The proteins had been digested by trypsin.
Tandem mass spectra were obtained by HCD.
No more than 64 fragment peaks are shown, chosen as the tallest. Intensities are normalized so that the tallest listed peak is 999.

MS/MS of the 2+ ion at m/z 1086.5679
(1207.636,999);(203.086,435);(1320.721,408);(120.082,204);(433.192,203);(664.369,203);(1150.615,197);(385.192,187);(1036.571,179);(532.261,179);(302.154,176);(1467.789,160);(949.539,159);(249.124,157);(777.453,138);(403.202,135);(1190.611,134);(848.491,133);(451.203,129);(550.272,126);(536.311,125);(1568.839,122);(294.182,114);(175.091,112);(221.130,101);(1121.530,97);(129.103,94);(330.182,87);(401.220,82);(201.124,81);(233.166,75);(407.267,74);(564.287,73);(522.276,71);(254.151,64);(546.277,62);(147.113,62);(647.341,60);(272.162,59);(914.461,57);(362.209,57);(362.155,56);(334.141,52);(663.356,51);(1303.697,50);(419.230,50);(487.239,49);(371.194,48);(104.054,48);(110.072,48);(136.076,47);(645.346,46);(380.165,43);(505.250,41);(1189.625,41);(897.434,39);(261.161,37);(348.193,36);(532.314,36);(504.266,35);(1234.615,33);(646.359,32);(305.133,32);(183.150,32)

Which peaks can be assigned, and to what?
| m/z | ion |
|---|---|
| 147.11 | y(1) |
| 294.18 | y(2) |
| 407.27 | y(3) |
| 536.31 | y(4) |
| 664.37 | y(5) |
| 777.45 | y(6) |
| 848.49 | y(7) |
| 949.54 | y(8) |
| 1036.57 | y(9) |
| 1150.62 | y(10) |
| 1207.64 | y(11) |
| 1320.72 | y(12) |
| 1467.79 | y(13) |
| 1568.84 | y(14) |
| 129.10 | y(1)-H2O |
| 646.36 | y(5)-H2O |
| 647.34 | y(5)-NH3 |
| 1189.63 | y(11)-H2O |
| 1190.61 | y(11)-NH3 |
| 1303.70 | y(12)-NH3 |
| 221.13 | int(TF-CO) |
| 233.17 | int(FI-CO) |
| 249.12 | int(TF) |
| 261.16 | int(FI) |
| 362.21 | int(TFI) |
| 371.19 | int(IQE) |
| 419.23 | int(TFIG) |
| 104.05 | imm. M |
| 120.08 | imm. F |

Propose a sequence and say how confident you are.
1) GLKM[Oxidation]SATFIGNSTAIQELFK: probable

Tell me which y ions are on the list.
y1, y2, y3, y4, y5, y6, y7, y8, y9, y10, y11, y12, y13 and y14.

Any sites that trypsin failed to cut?
1, on the C-terminal side of K3.

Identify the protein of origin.
Tubulin beta-4B chain (TUBB4B, P68371), residues 360 to 379 (other genes whose proteins hold it: 2).